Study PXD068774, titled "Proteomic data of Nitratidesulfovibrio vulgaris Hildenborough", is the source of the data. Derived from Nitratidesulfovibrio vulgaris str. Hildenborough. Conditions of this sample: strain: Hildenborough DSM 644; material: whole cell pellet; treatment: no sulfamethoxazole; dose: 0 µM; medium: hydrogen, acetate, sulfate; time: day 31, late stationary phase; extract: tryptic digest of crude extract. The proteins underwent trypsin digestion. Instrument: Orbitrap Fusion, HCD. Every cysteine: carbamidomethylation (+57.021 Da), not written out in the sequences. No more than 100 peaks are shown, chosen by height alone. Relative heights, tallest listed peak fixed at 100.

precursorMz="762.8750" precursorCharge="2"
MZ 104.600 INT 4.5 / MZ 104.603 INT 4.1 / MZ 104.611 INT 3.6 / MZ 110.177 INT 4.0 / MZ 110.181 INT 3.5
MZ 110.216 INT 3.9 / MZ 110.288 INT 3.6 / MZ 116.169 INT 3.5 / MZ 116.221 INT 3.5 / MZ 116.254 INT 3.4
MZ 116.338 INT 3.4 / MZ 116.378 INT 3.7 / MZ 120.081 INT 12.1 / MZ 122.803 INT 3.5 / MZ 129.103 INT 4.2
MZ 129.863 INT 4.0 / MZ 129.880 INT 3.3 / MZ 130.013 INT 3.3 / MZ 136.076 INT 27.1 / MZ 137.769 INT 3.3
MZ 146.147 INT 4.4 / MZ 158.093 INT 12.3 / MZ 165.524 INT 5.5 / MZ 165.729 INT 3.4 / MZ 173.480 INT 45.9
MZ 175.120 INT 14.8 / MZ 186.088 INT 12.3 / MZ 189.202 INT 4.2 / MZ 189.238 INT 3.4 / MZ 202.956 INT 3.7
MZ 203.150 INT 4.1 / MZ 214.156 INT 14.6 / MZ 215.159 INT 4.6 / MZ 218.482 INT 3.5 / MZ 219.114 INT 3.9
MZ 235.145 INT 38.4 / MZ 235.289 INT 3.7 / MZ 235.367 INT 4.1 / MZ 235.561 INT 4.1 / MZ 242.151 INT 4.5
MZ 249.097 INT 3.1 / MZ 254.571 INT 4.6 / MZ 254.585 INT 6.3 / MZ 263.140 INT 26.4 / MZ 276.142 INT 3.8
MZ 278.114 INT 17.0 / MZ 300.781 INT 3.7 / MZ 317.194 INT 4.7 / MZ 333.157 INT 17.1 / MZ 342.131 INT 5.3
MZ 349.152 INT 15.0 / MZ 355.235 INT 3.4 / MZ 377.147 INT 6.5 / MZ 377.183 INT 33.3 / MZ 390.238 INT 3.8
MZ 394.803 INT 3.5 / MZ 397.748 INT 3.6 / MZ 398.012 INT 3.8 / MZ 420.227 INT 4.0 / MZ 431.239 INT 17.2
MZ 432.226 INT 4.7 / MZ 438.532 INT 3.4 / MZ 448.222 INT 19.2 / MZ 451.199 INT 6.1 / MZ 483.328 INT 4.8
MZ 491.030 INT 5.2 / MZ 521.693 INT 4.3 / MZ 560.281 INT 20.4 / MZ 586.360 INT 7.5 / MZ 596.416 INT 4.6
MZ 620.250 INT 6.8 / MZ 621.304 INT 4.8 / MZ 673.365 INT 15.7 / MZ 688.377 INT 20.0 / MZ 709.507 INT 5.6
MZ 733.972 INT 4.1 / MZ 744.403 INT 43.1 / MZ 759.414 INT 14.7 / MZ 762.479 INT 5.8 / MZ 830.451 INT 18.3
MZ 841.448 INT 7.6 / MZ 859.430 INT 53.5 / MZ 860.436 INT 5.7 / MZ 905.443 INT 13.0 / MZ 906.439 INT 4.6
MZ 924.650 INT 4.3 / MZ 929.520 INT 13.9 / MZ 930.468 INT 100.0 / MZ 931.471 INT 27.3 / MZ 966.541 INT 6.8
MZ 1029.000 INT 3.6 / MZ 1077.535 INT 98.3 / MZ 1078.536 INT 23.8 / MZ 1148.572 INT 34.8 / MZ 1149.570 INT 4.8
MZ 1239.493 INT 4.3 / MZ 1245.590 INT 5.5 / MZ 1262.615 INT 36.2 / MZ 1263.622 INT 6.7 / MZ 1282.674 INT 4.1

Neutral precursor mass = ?
With 1.00728 as the proton mass, (m/z − 1.00728) × 2 = 1523.735 Da.

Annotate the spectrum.
| m/z | ion |
|---|---|
| 930.468 | y9 |
| 1077.535 | y10 |
| 859.430 | y8 |
| 744.403 | y7 |
| 235.145 | a2 |
| 1262.615 | y12 |
| 1148.572 | y11 |
| 377.183 | b3 |
| 931.471 | y9 isotope |
| 136.076 | Imm-Y |
| 263.140 | b2 |
| 1078.536 | y10 isotope |
| 560.281 | y5 |
| 448.222 | b4 |
| 431.239 | y4 |
| 333.157 | internal NAF |
| 278.114 | internal YN |
| 673.365 | y6 |
| 349.152 | internal YNA |
| 175.120 | y1 |
| 186.088 | internal NA |
| 158.093 | y1-NH3 |
| 120.081 | Imm-F |
| 1263.622 | y12 isotope |
| 860.436 | y8 isotope |
| 1245.590 | y12-NH3 |
| 1149.570 | y11 isotope |
| 317.194 | y3 |
| 420.227 | a4 |
| 219.114 | internal AF |

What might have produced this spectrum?
1. VYNAFADAIENAAR: 0.99

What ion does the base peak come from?
mz=930.468; ion=y9; description=the last 9 residues (ADAIENAAR), charge 1+

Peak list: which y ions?
y1, y3, y4, y5, y6, y7, y8, y9, y10, y11 and y12.